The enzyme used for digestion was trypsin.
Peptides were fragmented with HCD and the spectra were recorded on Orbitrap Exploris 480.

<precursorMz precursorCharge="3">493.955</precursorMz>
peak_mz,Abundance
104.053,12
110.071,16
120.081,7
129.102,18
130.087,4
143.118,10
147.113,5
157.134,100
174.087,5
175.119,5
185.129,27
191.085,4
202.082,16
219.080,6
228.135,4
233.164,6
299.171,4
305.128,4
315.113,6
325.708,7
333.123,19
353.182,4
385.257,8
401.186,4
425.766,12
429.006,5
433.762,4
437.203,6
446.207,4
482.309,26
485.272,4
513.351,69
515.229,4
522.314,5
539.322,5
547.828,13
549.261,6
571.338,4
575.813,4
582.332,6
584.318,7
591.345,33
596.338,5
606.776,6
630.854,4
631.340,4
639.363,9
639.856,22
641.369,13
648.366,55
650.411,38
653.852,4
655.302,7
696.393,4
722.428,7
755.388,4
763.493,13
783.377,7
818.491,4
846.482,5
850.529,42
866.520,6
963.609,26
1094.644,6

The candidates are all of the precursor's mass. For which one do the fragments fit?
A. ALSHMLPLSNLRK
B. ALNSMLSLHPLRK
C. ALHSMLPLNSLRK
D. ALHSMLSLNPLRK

The answer is B, ALNSMLSLHPLRK.

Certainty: 99%
Annotated peaks:
104.053 immonium M
110.071 immonium H
129.102 y1-H2O+
130.087 y1-NH3+
147.113 y1+
157.134 a2+
174.087 internal-NS-CO
185.129 b2+
191.085 internal-SM-CO
202.082 internal-NS
219.080 internal-SM
228.135 internal-LN
299.171 b3+
315.113 internal-NSM-H2O
325.708 y5++
333.123 internal-NSM
425.766 y7++
446.207 internal-LNSM
482.309 y8++
513.351 y4+
547.828 y9++
591.345 y10++
639.363 y11-H2O++
639.856 y11-NH3++
648.366 y11++
650.411 y5+
696.393 y12-NH3++
763.493 y6+
850.529 y7+
963.609 y8+
1094.644 y9+